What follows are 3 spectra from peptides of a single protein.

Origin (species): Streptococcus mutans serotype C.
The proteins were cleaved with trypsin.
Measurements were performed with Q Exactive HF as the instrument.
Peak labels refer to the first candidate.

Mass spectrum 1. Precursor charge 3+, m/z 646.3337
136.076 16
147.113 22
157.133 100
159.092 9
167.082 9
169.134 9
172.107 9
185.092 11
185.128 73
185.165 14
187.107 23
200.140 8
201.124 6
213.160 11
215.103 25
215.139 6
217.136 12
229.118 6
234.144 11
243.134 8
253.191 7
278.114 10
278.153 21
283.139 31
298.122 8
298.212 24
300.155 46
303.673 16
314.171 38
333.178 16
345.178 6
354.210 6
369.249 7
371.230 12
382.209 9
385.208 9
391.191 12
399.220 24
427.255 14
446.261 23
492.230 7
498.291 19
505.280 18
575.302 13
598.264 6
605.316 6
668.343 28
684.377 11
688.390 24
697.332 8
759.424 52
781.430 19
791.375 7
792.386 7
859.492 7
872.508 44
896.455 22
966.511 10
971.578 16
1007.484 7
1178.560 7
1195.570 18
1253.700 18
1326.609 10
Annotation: 147.113 y1 +K; 278.153 y2 +M; 505.280 y4 +NI; 668.343 y5 +Y; 781.430 y6 +L; 896.455 y7 +D; 1195.570 y10 +GNQ; 1326.609 y11 +M; 185.128 b2 +AI; 300.155 b3 +D; 399.220 b4 +V; 498.291 b5 +V; 1007.484 y8-NH3; 1178.560 y10-NH3; 157.133 a2; 371.230 a4; 185.165 internal VI-CO; 187.107 internal DV-CO; 201.124 internal ID-CO; 213.160 internal VI; 215.103 internal DV; 229.118 internal ID; 278.114 internal YN; 314.171 internal DVV; 427.255 internal IDVV; 136.076 imm Y
Leading candidate: AIDVVIMGNQDLYNIMK 99%
Another precursor seems to contribute: LALAPSMPGQVIALELGEK, 3+, precursor 646.36. Ions: 298.212 b3; 333.178 y3; 369.249 b4; 446.261 y4; 575.302 y5; 684.377 b7; 688.390 y6; 759.424 y7; 872.508 y8; 966.511 b10; 971.578 y9

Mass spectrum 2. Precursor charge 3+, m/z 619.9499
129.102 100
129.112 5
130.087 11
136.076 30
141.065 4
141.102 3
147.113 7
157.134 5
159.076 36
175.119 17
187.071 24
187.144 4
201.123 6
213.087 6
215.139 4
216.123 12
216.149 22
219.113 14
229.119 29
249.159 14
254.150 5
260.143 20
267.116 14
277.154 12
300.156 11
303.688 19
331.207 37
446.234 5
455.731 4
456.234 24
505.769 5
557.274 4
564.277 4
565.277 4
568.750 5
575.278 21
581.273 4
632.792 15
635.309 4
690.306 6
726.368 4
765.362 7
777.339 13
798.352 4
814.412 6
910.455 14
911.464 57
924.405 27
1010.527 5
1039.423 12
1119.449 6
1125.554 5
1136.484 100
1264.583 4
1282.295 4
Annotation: 175.119 y1 +R; 331.207 y3 +GV; 446.234 y4 +D; 575.278 y5 +E; 690.306 y6 +D; 777.339 y7 +S; 924.405 y8 +F; 1039.423 y9 +D; 1136.484 y10 +P; 568.750 y10++; 1264.583 y11 +K; 632.792 y11++; 187.071 b2 +DA; 300.156 b3 +I; 557.274 y5-H2O; 1119.449 y10-NH3; 159.076 a2; 213.087 internal PD; 249.159 internal IY-CO; 260.143 internal MK; 277.154 internal IY; 129.112 imm R; 136.076 imm Y
Leading candidate: DAIYMKPDFSDEDGVR 99%

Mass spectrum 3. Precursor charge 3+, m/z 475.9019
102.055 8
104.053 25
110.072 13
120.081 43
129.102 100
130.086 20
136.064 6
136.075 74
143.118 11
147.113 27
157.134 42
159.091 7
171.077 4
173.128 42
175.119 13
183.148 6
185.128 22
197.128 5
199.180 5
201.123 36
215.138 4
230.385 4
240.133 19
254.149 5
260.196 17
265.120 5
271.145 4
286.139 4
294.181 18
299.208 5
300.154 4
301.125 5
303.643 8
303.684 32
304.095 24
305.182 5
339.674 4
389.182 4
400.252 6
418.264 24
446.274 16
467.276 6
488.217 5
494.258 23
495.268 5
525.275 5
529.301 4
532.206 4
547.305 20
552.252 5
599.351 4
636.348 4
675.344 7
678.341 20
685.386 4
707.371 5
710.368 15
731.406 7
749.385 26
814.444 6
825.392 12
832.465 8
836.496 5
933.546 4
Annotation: 147.113 y1 +K; 260.196 y2 +I; 418.264 y4 +GT; 547.305 y5 +E; 710.368 y6 +Y; 825.392 y7 +D; 185.128 b2 +AL; 488.217 b5 +MGD; 129.102 y1-H2O; 130.086 y1-NH3; 400.252 y4-H2O; 201.123 y4-NH3++; 529.301 y5-H2O; 157.134 a2; 286.139 internal GDI; 304.095 internal MGD; 102.055 imm E; 104.053 imm M; 136.075 imm Y
Leading candidate: ALMGDIDYEGTIK 99%

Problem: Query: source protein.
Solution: ATP-binding cassette domain-containing protein (IGS65_007565, A0AAX1K2G8).

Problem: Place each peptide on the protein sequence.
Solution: AIDVVIMGNQDLYNIMK (81-97), DAIYMKPDFSDEDGVR (100-115), ALMGDIDYEGTIK (364-376).

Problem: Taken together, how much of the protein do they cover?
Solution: Sequence coverage: 46/539 residues, 9%.